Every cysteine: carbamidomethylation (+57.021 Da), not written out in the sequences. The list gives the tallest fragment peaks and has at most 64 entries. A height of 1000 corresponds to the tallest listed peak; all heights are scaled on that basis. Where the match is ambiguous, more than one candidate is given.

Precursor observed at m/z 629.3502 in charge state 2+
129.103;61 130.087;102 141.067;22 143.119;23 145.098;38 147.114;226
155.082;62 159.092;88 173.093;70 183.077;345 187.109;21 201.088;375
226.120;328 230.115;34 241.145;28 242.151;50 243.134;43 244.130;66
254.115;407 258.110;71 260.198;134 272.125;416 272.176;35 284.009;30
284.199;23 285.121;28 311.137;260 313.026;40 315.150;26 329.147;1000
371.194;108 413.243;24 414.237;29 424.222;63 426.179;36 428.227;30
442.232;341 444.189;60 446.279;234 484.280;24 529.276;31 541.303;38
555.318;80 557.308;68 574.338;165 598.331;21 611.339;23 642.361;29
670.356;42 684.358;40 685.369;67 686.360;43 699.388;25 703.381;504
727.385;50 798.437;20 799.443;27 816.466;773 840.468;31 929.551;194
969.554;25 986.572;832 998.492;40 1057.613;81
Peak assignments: 147.114: y1, 260.198: y2, 446.279: y3, 574.338: y4, 703.381: y5, 816.466: y6, 929.551: y7, 986.572: y8, 1057.613: y9, 201.088: b2, 272.125: b3, 329.147: b4, 442.232: b5, 555.318: b6, 684.358: b7, 998.492: b9, 129.103: y1-H2O, 130.087: y1-NH3, 557.308: y4-NH3, 685.369: y5-H2O, 686.360: y5-NH3, 799.443: y6-NH3, 969.554: y8-NH3, 183.077: b2-H2O, 254.115: b3-H2O, 311.137: b4-H2O, 424.222: b5-H2O, 173.093: a2, 244.130: a3, 414.237: a5, 230.115: int. TAG, 242.151: int. AGL, 243.134: int. LE, 258.110: int. EQ, 284.199: int. GLL, 371.194: int. LEQ, 413.243: int. GLLE, 426.179: int. EQW-H2O, 444.189: int. EQW, 484.280: int. LLEQ, 159.092: immonium W
Shortlist:
1) [Acetyl]-GTAGLLEQWLK	0.99
Mods: acetylation on the N-terminus; Chemical formula: C58H92N14O17; Calculated monoisotopic mass: 1256.6765 Da; Mass error: +7.4 ppm; From protein: Abasic site processing protein HMCES (HMCES, Q96FZ2); Residues: 329-339; Precursor neutral mass: 1256.686 Da; Residues the ladder does not order: G1-T2

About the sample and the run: This one is from Homo sapiens. Enzyme used for proteolysis: trypsin. Fragmentation type: HCD.